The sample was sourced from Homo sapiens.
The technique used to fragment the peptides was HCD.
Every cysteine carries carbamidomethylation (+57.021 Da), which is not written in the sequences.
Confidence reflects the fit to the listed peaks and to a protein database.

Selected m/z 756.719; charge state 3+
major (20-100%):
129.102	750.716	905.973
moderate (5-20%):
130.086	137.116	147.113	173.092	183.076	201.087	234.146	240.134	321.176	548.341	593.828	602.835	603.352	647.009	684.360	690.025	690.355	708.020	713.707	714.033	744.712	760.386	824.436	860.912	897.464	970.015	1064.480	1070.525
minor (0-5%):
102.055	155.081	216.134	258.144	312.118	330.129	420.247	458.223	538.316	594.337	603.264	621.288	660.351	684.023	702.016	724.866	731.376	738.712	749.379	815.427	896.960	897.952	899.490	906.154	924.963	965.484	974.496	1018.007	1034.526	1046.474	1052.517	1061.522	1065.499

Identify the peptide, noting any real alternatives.
EAEKYKAEDEKQRDKVSSK 99%

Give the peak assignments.
102.06 -> a1, 129.10 -> y1-H2O, 130.09 -> y1-NH3, 147.11 -> y1, 173.09 -> a2, 183.08 -> b2-H2O, 201.09 -> b2, 216.13 -> y2-H2O, 234.15 -> y2, 240.13 -> internal EK-H2O, 258.14 -> internal EK, 312.12 -> b3-H2O, 321.18 -> y3, 330.13 -> b3, 420.25 -> y4, 458.22 -> b4, 538.32 -> y9 2+, 548.34 -> y5, 593.83 -> y10-H2O 2+, 602.84 -> y10 2+, 621.29 -> b5, 647.01 -> y16 3+, 660.35 -> y11 2+, 690.03 -> y17 3+, 690.36 -> y17 3+ isotope, 713.71 -> y18 3+, 724.87 -> y12 2+, 731.38 -> b6-H2O, 749.38 -> b6, 750.72 -> prec-H2O 3+, 760.39 -> y13 2+, 815.43 -> y14-H2O 2+, 824.44 -> y14 2+, 860.91 -> b14 2+, 896.96 -> y15-H2O 2+, 897.46 -> y15-NH3 2+, 905.97 -> y15 2+, 924.96 -> b15 2+, 965.48 -> b16-H2O 2+, 970.02 -> y16 2+, 974.50 -> b16 2+, 1018.01 -> b17 2+, 1034.53 -> y17 2+, 1046.47 -> b9-H2O, 1052.52 -> b18-H2O 2+, 1061.52 -> b18 2+, 1064.48 -> b9